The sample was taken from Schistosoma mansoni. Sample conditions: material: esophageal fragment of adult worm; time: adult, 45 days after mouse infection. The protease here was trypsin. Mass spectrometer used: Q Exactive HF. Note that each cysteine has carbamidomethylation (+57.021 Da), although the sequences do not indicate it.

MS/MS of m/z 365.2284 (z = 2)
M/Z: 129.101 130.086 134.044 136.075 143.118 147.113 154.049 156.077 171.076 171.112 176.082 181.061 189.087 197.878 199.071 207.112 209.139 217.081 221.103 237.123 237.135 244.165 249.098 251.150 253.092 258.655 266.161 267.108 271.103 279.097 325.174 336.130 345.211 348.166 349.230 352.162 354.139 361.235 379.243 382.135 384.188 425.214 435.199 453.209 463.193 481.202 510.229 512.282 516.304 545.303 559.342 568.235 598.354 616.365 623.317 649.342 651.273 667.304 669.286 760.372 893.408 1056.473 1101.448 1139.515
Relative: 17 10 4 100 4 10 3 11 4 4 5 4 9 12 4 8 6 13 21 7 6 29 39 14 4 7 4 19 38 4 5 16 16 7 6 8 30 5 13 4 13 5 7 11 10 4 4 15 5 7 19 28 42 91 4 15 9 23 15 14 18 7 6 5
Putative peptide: LGTITPK - 0.99
Modified residues: none
Calculated mass: 728.4432 Da
Backbone bonds with an ion: 5 of 6
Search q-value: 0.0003
From protein: Ubiquitin carboxyl-terminal hydrolase (G4LXM5)
Position in protein: 254-260
Organism: Schistosoma mansoni
Neutral mass: 728.442 Da
Fragment annotation: 129.101 = y1-H2O | 130.086 = y1-NH3 | 143.118 = a2 | 147.113 = y1 | 171.112 = b2 | 244.165 = y2 | 345.211 = y3 | 559.342 = y5 | 598.354 = y6-H2O | 616.365 = y6
Likely also present: VSEHVDTYDEHKLHD/5 at m/z 365.57, with 134.044 = y1 | 271.103 = y2 | 384.188 = y3 | 453.209 = b4 | 512.282 = y4 | 649.342 = y5 | 667.304 = b6 | 893.408 = y7 | 1056.473 = y8